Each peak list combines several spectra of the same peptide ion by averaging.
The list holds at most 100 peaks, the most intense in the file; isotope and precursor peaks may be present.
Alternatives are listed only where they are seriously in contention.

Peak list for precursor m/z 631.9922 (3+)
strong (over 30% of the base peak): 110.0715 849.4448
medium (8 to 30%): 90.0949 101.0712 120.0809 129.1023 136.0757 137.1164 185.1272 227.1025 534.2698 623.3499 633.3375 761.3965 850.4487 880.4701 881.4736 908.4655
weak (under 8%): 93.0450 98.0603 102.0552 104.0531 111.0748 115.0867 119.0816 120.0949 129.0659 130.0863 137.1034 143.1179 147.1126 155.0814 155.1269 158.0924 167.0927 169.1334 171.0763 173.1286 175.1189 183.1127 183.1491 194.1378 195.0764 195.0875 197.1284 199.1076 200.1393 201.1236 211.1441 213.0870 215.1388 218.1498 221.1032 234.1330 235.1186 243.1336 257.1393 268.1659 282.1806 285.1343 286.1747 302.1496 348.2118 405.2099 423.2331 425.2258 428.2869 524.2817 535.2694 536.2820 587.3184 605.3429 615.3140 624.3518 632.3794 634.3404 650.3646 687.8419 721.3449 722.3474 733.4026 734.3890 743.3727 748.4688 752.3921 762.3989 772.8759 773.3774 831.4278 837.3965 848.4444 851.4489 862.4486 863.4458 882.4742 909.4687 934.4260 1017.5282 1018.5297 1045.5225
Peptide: R[Label:13C(6)15N(4)]FYGVQFHPEVTHTR[Label:13C(6)15N(4)]
Match probability: 0.99
PTMs: a heavy SILAC label on R1 and a heavy SILAC label on R15; Calculated mass: 1892.9549 Da; Matched intensity: 60%; Source protein: GMP synthase [glutamine-hydrolyzing] (guaA, P04079); Location: 174-188; Organism: Escherichia coli
Ions assigned:
| m/z | ion |
|---|---|
| 101.0712 | imm(Q) |
| 102.0552 | imm(E) |
| 110.0715 | imm(H) |
| 111.0748 | imm(H) isotope |
| 120.0809 | imm(F) |
| 136.0757 | imm(Y) |
| 173.1286 | internal-VT-CO |
| 183.1127 | internal-VT-H2O |
| 185.1272 | y1+ |
| 199.1076 | internal-PE-CO |
| 201.1236 | internal-VT |
| 227.1025 | internal-PE |
| 235.1186 | internal-HP |
| 257.1393 | internal-FH-CO |
| 268.1659 | y2-H2O+ |
| 285.1343 | internal-FH |
| 286.1747 | y2+ |
| 423.2331 | y3+ |
| 425.2258 | y7++ |
| 524.2817 | y4+ |
| 534.2698 | b4+ |
| 535.2694 | b4+ isotope |
| 605.3429 | y5-H2O+ |
| 623.3499 | y5+ |
| 624.3518 | y5+ isotope |
| 733.4026 | a6+ |
| 752.3921 | y6+ |
| 761.3965 | b6+ |
| 762.3989 | b6+ isotope |
| 831.4278 | y7-H2O+ |
| 849.4448 | y7+ |
| 850.4487 | y7+ isotope |
| 851.4489 | y7+ 2nd isotope |
| 880.4701 | a7+ |
| 881.4736 | a7+ isotope |
| 882.4742 | a7+ 2nd isotope |
| 908.4655 | b7+ |
| 909.4687 | b7+ isotope |
| 1017.5282 | a8+ |
| 1018.5297 | a8+ isotope |
| 1045.5225 | b8+ |

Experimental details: The sample comes from Escherichia coli. MS2 fragmentation method: HCD.